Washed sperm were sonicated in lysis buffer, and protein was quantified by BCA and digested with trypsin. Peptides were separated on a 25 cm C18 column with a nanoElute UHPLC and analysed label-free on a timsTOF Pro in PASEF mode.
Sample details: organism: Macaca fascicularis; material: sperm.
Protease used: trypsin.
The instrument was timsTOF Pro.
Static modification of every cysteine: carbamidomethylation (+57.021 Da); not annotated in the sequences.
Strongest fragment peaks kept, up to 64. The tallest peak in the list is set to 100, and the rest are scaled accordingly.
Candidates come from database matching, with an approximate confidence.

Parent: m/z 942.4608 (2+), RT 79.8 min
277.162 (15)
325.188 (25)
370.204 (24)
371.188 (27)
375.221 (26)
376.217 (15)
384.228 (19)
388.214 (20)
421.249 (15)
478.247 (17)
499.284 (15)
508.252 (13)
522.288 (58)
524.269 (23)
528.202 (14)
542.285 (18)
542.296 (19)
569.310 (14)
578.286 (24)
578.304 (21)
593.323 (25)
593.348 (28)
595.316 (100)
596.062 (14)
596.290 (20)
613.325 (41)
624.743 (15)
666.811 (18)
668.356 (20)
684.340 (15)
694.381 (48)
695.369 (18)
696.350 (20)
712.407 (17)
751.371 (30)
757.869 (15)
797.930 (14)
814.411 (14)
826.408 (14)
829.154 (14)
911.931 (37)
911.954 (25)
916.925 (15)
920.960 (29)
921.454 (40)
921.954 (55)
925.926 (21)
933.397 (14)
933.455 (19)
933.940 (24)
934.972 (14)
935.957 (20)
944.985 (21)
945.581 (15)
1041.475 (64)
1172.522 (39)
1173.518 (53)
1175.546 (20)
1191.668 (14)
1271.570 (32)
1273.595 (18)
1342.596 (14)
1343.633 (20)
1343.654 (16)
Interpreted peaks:
b3	371.19
y3	375.22
y4	522.29
b4	542.30
y5	593.32
b5-H2O	595.32
b5-NH3	596.29
b5	613.33
b6-H2O	694.38
b6-NH3	695.37
b7-NH3	826.41
precursor-H2O²⁺	933.46
precursor-NH3²⁺	933.94
y9	1041.48
y10	1172.52
y10+i	1173.52
y11	1271.57
b11-H2O	1273.60
Best match: EQLK[+43.0058]AVMDDFAAFVEK
Confidence: 0.90
Other possibilities: none found
Calculated mass: 1882.9135 Da
Mass error: -3.4 ppm
Explained intensity: 41%
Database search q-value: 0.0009
Neutral mass: 1882.907 Da